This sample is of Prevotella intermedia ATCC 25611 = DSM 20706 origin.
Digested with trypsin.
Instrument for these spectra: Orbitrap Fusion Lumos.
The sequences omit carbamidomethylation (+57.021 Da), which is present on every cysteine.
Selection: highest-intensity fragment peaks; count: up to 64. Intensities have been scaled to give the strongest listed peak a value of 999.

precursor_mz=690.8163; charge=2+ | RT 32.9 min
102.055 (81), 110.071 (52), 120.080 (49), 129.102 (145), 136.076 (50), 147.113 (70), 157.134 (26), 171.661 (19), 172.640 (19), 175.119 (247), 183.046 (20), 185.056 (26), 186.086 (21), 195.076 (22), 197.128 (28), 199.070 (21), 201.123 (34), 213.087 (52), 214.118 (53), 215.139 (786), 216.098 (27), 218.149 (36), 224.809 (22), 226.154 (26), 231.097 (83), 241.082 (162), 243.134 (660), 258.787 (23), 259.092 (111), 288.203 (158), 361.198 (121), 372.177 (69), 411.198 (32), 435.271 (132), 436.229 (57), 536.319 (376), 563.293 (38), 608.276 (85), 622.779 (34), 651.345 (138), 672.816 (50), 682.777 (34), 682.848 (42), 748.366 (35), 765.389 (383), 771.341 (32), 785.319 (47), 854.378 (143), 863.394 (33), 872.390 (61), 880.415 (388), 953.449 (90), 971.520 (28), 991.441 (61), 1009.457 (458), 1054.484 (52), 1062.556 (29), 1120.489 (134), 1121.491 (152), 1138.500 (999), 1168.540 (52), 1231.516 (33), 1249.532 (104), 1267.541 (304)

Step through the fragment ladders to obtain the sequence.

From precursor m/z 690.8163 and charge 2+, the neutral mass comes to 1379.618 Da.

y series, reading in from the C-terminus, initial value water plus a proton (19.018):
y1 175.119: +156.101 = R
y2 288.203: +113.084 = L/I
y3 435.271: +147.068 = F
y4 536.319: +101.048 = T
y5 651.345: +115.026 = D
y6 765.389: +114.044 = N
y7 880.415: +115.026 = D
y8 1009.457: +129.042 = E
y9 1138.500: +129.043 = E
y10 1267.541: +129.041 = E
Subtracting the last y ion from MH+: 113.08 = L/I

The b-ion series, read from the N-terminus, with a start of 1.007 (one proton):
b2 243.134: +242.127 = perhaps E + L/I, or K + N (order unknown)
b3 372.177: +129.043 = E

The assignment is IEEEDNDTFIR, and calculation gives its mass as 1379.620 Da. The ladders do not distinguish L from I.

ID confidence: firm, 99%
Peaks accounted for: 102.055 immonium E | 120.080 immonium F | 175.119 y1 | 215.139 a2 | 231.097 internal EE-28 | 241.082 internal EE-18 | 243.134 b2 | 259.092 internal EE | 288.203 y2 | 372.177 b3 | 435.271 y3 | 536.319 y4 | 651.345 y5 | 748.366 y6-17 | 765.389 y6 | 863.394 y7-17 | 880.415 y7 | 991.441 y8-18 | 1009.457 y8 | 1120.489 y9-18 | 1121.491 y9-18 M+1 | 1138.500 y9 | 1249.532 y10-18 | 1267.541 y10